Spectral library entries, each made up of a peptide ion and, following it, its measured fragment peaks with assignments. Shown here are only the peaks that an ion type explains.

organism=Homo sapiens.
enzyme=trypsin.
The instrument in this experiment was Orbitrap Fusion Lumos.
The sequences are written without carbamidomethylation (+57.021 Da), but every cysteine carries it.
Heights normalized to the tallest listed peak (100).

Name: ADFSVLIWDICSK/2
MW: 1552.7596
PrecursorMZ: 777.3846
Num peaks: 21
159.092 11 W immonium
169.062 8 b2-H2O
185.164 26 VL-CO internal
201.123 21 DI-CO internal
213.159 32 VL internal
229.117 29 DI internal
234.144 18 y2
334.136 19 b3
394.175 55 y3
403.161 43 b4-H2O
415.196 21 IWD internal
421.174 19 b4
502.230 24 b5-H2O
507.259 30 y4
520.236 12 b5
622.290 35 y5
808.365 100 y6
921.448 75 y7
1034.529 96 y8
1133.591 19 y9
1220.634 21 y10
Confidence: 99%